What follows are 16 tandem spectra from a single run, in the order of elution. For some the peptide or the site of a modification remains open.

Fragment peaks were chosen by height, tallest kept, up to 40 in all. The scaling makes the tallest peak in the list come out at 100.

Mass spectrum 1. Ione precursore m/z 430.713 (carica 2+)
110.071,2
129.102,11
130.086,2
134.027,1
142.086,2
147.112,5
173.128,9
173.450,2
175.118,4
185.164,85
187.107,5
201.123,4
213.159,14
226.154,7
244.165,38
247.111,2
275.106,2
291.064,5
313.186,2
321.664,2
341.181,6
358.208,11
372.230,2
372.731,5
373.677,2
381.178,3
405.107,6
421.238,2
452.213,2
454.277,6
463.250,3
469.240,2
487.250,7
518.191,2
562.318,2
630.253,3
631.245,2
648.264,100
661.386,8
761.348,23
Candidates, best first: {"VIC[+58.0055]ENPK": "probable, 90%"}
Peak assignments:
- y5, 648.264
- a2, 185.164
- y2, 244.165
- y6, 761.348
- b2, 213.159
- y3, 358.208
- y1-H2O, 129.102
- y2-H2O, 226.154
- y4, 487.250
- y3-NH3, 341.181
- int(C[+58.0055]EN), 405.107
- y1, 147.112
- int(C[+58.0055]E), 291.064
- y5-H2O, 630.253
- y6(2+), 381.178
- y1-NH3, 130.086
- y4-H2O, 469.240
- int(IC[+58.0055]-CO), 247.111
- int(IC[+58.0055]), 275.106
- int(IC[+58.0055]EN), 518.191

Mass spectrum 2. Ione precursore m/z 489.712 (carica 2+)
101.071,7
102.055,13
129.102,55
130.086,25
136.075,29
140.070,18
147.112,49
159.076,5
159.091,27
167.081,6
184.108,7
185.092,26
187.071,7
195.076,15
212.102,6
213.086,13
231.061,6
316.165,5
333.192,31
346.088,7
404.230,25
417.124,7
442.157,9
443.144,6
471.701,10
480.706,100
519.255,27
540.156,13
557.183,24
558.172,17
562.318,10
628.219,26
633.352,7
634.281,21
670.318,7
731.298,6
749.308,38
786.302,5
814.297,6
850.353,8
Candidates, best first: {"QTDDDAWK": "confident, 99%"}
Modified residues: none | Molecular formula: C41H59N11O17 | Bond coverage: 7 of 7 | Residues whose order the peaks leave open: none
Peak assignments:
- parent-H2O(2+), 480.706
- y1-H2O, 129.102
- y1, 147.112
- y6, 749.308
- y2, 333.192
- immonium W, 159.091
- y4, 519.255
- b6-H2O, 628.219
- y3, 404.230
- y1-NH3, 130.086
- b5-H2O, 557.183
- y5, 634.281
- b2-NH3, 213.086
- b4-H2O, 442.157
- y7, 850.353
- int(DA), 187.071
- int(DDD), 346.088
- a1, 101.071
- int(DDDA), 417.124
- b2-H2O, 212.102
- int(DD), 231.061
- b4-NH3, 443.144
- b7-H2O, 814.297
- y6-H2O, 731.298
- int(DA-CO), 159.076
- y2-NH3, 316.165

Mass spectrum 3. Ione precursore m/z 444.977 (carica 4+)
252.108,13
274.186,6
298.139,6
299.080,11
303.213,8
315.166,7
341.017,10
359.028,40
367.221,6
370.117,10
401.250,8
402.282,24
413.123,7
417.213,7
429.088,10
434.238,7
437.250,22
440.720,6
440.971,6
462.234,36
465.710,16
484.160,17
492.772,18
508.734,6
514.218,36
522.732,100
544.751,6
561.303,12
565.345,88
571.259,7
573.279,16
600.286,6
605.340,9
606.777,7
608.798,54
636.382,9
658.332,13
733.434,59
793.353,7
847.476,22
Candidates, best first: {"KADFVAC[+58.0055]HNPAYVRK": "probable, 90%"}
Peak assignments:
- b9(2+), 522.732
- y4, 565.345
- y6, 733.434
- y10(2+), 608.798
- b4, 462.234
- b9-NH3(2+), 514.218
- y3, 402.282
- y7, 847.476
- y8(2+), 492.772
- int(AC[+58.0055]HN), 484.160
- y9(2+), 573.279
- b8(2+), 465.710
- int(HN), 252.108
- y11(2+), 658.332
- b5, 561.303
- int(C[+58.0055]H), 299.080
- int(AC[+58.0055]H), 370.117
- y5, 636.382
- y2, 303.213
- b10(2+), 571.259
- int(C[+58.0055]HN), 413.123
- b11(2+), 606.777
- b3, 315.166
- b7, 793.353
- a4, 434.238
- parent-NH3(4+)+i, 440.971
- y10-NH3(2+), 600.286
- parent-NH3(4+), 440.720
- b3-NH3, 298.139
- y6(2+), 367.221

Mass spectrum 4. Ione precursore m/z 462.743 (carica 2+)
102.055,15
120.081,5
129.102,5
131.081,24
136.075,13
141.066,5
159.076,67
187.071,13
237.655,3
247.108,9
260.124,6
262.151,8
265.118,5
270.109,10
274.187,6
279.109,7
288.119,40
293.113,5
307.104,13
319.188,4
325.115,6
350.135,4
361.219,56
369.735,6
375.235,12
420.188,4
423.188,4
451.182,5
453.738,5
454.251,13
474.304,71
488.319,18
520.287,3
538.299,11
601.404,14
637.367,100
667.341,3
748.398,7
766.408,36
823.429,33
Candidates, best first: {"TGEYLSRV": "confident, 99%"}
Modified residues: none | Molecular formula: C40H65N11O14 | Bond coverage: 6 of 7 | Residues whose order the peaks leave open: R7-V8
Peak assignments:
- y5, 637.367
- y4, 474.304
- b2, 159.076
- y3, 361.219
- b3, 288.119
- y6, 766.408
- y7, 823.429
- a2, 131.081
- immonium E, 102.055
- immonium Y, 136.075
- int(GE), 187.071
- b3-H2O, 270.109
- y6-H2O, 748.398
- y2, 274.187
- a3, 260.124
- int(EY-CO), 265.118
- int(EY), 293.113
- parent-H2O(2+), 453.738
- b4, 451.182
- b2-H2O, 141.066
- int(GEY), 350.135
- y5(2+), 319.188
- a4, 423.188
- int(YLSR), 520.287
- y4(2+), 237.655

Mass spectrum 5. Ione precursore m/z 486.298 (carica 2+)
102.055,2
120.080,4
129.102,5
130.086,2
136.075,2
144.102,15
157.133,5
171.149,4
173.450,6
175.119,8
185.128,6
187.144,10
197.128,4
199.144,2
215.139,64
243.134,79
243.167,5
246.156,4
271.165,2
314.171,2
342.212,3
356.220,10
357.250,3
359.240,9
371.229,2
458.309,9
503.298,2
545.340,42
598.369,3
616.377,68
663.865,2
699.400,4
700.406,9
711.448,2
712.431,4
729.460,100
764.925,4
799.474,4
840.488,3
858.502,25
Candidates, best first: {"IEIASVLAR": "possible, 50%", "IEIASVIAR": "possible, 50%"}
Peak assignments, taking the likeliest candidate:
- y7, 729.460
- b2, 243.134
- y6, 616.377
- a2, 215.139
- y5, 545.340
- y8, 858.502
- b3, 356.220
- y3, 359.240
- y4, 458.309
- y1, 175.119
- int(IA), 185.128
- int(IA-CO), 157.133
- y2, 246.156
- y7-NH3, 712.431
- y8-H2O, 840.488
- y6-H2O, 598.369
- y3-NH3, 342.212
- immonium E, 102.055
- int(IASV), 371.229
- int(EIA), 314.171
- y7-H2O, 711.448

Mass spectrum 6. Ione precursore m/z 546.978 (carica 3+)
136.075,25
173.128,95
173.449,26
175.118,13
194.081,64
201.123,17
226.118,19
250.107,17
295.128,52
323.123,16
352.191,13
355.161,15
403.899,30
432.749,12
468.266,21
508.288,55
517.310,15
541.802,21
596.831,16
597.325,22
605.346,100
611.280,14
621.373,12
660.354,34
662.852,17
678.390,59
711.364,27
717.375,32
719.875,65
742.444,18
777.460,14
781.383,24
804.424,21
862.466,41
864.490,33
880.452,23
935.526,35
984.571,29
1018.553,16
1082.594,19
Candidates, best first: {"KIQTLYDVGLGYIR": "probable, 90%"}
Modified residues: none | Molecular formula: C76H123N19O21 | Bond coverage: 5 of 13 | Residues whose order the peaks leave open: K1-D7, G11-I13
Peak assignments:
- y6, 678.390
- y4, 508.288
- b7, 862.466
- immonium Y, 136.075
- b9, 1018.553
- y7, 777.460
- y1, 175.118
- y5, 621.373
Looks chimeric with: SLNNQFASFIDKVR/3 at m/z 546.96, with b2 201.123, y4 517.310, y7 864.490, y8 935.526, y9 1082.594

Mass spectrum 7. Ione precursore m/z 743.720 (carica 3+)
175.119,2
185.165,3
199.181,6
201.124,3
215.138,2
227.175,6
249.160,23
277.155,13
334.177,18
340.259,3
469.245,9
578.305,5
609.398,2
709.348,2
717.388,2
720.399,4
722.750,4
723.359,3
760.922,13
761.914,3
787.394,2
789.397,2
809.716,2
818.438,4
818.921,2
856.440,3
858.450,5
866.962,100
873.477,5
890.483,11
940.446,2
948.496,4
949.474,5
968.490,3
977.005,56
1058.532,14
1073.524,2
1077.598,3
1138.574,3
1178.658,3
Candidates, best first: {"IYGYPDSVRPQLLFYNQR": "probable, 90%"}
Modified residues: none | Molecular formula: C104H153N27O28 | Bond coverage: 7 of 17 | Residues whose order the peaks leave open: S7-Q17
Peak assignments:
- y14(2+), 866.962
- y16(2+), 977.005
- a2, 249.160
- b3, 334.177
- y17(2+), 1058.532
- y12(2+), 760.922
- b2, 277.155
- int(LL), 227.175
- int(LL-CO), 199.181
- y14-NH3(2+), 858.450
- y15(2+), 948.496
- y13(2+), 818.438
- y16-NH3(2+), 968.490
- y1, 175.119

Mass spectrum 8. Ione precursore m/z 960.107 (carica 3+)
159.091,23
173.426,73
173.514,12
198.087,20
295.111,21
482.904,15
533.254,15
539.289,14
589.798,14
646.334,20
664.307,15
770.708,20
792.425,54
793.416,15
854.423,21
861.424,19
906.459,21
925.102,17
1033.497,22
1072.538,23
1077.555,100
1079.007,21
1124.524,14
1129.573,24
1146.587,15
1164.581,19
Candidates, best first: {"MYIANATGC[+58.0055]SSIWGNSSPSTPYTVNAK": "possible, 60%"}
Peak assignments:
- y10, 1077.555
- y7, 792.425
- immonium W, 159.091
- b2, 295.111
- y16(2+), 861.424
- y11, 1164.581
- y11-H2O, 1146.587
- b6, 664.307
- y10(2+), 539.289

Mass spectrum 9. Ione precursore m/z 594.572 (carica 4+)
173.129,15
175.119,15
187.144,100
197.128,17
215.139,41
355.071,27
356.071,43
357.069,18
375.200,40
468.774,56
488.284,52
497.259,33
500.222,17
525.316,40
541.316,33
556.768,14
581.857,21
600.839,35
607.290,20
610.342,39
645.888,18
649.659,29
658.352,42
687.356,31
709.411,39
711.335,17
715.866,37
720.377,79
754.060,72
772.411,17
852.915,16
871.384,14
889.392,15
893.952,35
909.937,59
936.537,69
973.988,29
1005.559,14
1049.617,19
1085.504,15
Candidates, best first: {"TLNM[Oxidation]EHFPVQLIGGIVLHQGR": "confident, 99%"}
Modified residues: oxidation on M4 | Molecular formula: C106H171N31O29S | Bond coverage: 10 of 20 | Residues whose order the peaks leave open: T1-L2, N3-F7, P8-V9, G13-I15, H18-G20
Peak assignments:
- a2, 187.144
- b12(2+), 720.377
- y9, 936.537
- y9(2+), 468.774
- b2, 215.139
- y10(2+), 525.316
- y6, 709.411
- y5, 610.342
- y4, 497.259
- y11(2+), 581.857
- b10(2+), 607.290
- y10, 1049.617
- y12(2+), 645.888
- b2-H2O, 197.128
- b9, 1085.504
- b7, 889.392
- y1, 175.119
- b7-H2O, 871.384

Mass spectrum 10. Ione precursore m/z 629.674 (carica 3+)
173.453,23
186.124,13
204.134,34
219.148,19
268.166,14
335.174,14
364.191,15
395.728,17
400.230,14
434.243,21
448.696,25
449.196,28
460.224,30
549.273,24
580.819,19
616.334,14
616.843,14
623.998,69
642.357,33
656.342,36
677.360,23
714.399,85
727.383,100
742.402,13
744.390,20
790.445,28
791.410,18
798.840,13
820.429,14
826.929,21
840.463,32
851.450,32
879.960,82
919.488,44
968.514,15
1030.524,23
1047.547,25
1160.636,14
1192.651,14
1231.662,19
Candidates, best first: {"KGC[+58.0055]LPVALQELKDVMGK": "probable, 90%"}
Peak assignments:
- b7, 727.383
- y13(2+), 714.399
- y16(2+), 879.960
- parent-NH3(3+), 623.998
- y8, 919.488
- b6, 656.342
- y2, 204.134
- b8, 840.463
- y15(2+), 851.450
- b4, 460.224
- y7, 790.445
- y9, 1047.547
- y5, 549.273
- y6, 677.360
- y9-NH3, 1030.524
- y4, 434.243
- y10(2+), 580.819
- y11, 1231.662
- y7(2+), 395.728
- b7(2+), 364.191
- b9, 968.514
- y10, 1160.636
- int(PVA), 268.166
- y3, 335.174
- y11(2+), 616.334
- b11-H2O, 1192.651
- b2, 186.124

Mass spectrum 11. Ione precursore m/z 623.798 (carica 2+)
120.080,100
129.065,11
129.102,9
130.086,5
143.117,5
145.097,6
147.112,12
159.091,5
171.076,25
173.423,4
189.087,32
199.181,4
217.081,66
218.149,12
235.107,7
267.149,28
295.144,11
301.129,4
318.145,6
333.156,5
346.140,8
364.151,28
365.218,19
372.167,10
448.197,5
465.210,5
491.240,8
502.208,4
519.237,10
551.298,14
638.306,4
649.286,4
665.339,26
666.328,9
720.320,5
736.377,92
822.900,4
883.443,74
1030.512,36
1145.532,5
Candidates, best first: {"TDFFANWFAK": "confident, 99%"}
Modified residues: none | Molecular formula: C62H79N13O15 | Bond coverage: 9 of 9 | Residues whose order the peaks leave open: none
Peak assignments:
- immonium F, 120.080
- y6, 736.377
- y7, 883.443
- b2, 217.081
- y8, 1030.512
- a2, 189.087
- int(FF-CO), 267.149
- b3, 364.151
- y5, 665.339
- y3, 365.218
- y4, 551.298
- y1, 147.112
- y2, 218.149
- int(FF), 295.144
- int(ANW), 372.167
- int(FANW), 519.237
- y1-H2O, 129.102
- b3-H2O, 346.140
- y1-NH3, 130.086
- int(NWF), 448.197
- int(FAN), 333.156
- y9, 1145.532
- immonium W, 159.091
- int(NW), 301.129

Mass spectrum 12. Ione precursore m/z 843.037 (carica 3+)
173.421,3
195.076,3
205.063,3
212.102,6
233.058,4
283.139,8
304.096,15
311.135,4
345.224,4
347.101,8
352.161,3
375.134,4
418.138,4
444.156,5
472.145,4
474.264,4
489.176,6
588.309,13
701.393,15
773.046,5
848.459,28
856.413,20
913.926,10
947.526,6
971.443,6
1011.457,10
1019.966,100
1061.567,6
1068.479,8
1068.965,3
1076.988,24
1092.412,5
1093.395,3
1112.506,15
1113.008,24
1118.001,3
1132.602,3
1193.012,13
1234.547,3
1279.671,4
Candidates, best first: {"AAC[+58.0055]ANPDDC[+58.0055]RDFANVFLNELGR": "probable, 90%"}
Peak assignments:
- y17(2+), 1019.966
- y7, 848.459
- y18(2+), 1076.988
- y19(2+)+i, 1113.008
- y14(2+), 856.413
- y19(2+), 1112.506
- y6, 701.393
- b3, 304.096
- y5, 588.309
- y20(2+), 1193.012
- y17-NH3(2+), 1011.457
- y15(2+), 913.926
- int(C[+58.0055]AN), 347.101
- y18-NH3(2+), 1068.479
- int(ANP), 283.139
- b5, 489.176
- y8, 947.526
- y9, 1061.567
- y16(2+), 971.443
- int(NP), 212.102
- int(C[+58.0055]ANP), 444.156
- b4, 375.134
- int(AC[+58.0055]AN), 418.138
- y3, 345.224
- y11, 1279.671
- b5-NH3, 472.145
- int(AC[+58.0055]), 233.058
- y4, 474.264
- int(AC[+58.0055]-CO), 205.063
- y10, 1132.602

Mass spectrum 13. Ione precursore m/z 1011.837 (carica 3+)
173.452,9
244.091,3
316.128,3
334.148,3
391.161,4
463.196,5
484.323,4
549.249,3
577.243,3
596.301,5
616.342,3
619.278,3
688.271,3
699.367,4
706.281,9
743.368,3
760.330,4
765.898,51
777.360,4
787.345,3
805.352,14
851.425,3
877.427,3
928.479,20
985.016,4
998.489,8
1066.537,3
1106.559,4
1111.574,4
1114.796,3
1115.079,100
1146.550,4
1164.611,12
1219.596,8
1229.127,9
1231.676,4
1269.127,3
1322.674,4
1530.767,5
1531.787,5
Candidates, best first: {"GGEFWEVPYLPIDPSDIGREYEPIVR": "probable, 90%"}
Modified residues: none | Molecular formula: C141H205N33O42 | Bond coverage: 10 of 25 | Residues whose order the peaks leave open: G1-E3, P8-Y9, P11-D13, P14-D16, I17-E22, P23-R26
Peak assignments:
- y19(2+), 1115.079
- y13(2+), 765.898
- y16(2+), 928.479
- b7, 805.352
- y20(2+), 1164.611
- b6, 706.281
- y21(2+), 1229.127
- int(EFW), 463.196
- y13, 1530.767
- int(PYLPID), 699.367
- y10, 1231.676
- y17(2+), 985.016
- y4, 484.323
- y19-NH3(2+), 1106.559
- b4, 391.161
- int(WE), 316.128
- b7-H2O, 787.345
- b3, 244.091
- b5, 577.243
- y10(2+), 616.342
- b6-H2O, 688.271

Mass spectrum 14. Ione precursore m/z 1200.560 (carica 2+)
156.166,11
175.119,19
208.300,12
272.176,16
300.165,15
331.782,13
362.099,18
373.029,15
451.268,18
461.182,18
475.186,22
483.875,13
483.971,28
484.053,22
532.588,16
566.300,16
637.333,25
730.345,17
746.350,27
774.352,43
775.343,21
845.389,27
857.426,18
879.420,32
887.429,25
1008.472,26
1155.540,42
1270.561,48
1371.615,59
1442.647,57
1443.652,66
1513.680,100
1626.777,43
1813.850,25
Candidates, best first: {"IAEC[+58.0055]IWLAATDFENQADYIR": "probable, 90%"}
Peak assignments:
- y13, 1513.680
- y12+i, 1443.652
- y11, 1371.615
- y12, 1442.647
- y10, 1270.561
- b6, 774.352
- y14, 1626.777
- y9, 1155.540
- y7, 879.420
- a6, 746.350
- y8, 1008.472
- y5, 637.333
- b7, 887.429
- b4, 475.186
- y1, 175.119
- y3, 451.268
- int(AEC[+58.0055]), 362.099
- int(C[+58.0055]IW), 461.182
- y4, 566.300

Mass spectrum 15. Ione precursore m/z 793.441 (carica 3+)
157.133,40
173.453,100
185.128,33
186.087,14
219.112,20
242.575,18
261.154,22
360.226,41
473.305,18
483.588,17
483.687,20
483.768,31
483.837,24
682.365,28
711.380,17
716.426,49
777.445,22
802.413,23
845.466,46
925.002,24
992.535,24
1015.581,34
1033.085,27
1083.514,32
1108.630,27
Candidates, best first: {"ALESPLFHIVANAGLEGSVIVNK": "probable, 90%"}
Modified residues: none | Molecular formula: C108H176N28O32 | Bond coverage: 8 of 22 | Residues whose order the peaks leave open: A1-L2, S4-A13, G14-L15, G17-V19, N22-K23
Peak assignments:
- y7, 716.426
- y8, 845.466
- y3, 360.226
- a2, 157.133
- y10, 1015.581
- b2, 185.128
- b13(2+), 682.365
- y20(2+), 1033.085
- y2, 261.154
- y4, 473.305
- int(AN), 186.087

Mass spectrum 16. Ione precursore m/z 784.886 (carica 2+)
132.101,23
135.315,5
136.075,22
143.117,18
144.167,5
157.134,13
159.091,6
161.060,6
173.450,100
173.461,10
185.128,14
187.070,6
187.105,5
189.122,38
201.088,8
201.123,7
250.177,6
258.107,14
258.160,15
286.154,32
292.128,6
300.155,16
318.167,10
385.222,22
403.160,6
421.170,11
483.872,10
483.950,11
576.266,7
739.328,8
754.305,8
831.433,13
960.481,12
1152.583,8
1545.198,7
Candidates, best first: {"WVVLEGFEYGAEGL": "confident, 99%"}
Modified residues: none | Molecular formula: C75H105N15O22 | Bond coverage: 7 of 13 | Residues whose order the peaks leave open: W1-V2, L4-F7, Y9-A11
Peak assignments:
- y2, 189.122
- b2, 286.154
- y1, 132.101
- immonium Y, 136.075
- b3, 385.222
- y3-H2O, 300.155
- a2, 258.160
- int(GAE), 258.107
- b7, 831.433
- b8, 960.481
- int(EYGA), 421.170
- y3, 318.167
- int(AE), 201.088
- int(YGA), 292.128
- immonium W, 159.091
- int(EG), 187.070

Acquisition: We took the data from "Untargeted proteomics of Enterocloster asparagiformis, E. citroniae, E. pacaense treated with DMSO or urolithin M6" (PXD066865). Conditions of this sample: material: cell lysate; treatment: vehicle (DMSO); time: 4 h. The peptides result from digestion with trypsin. The instrument in this experiment was Orbitrap Fusion.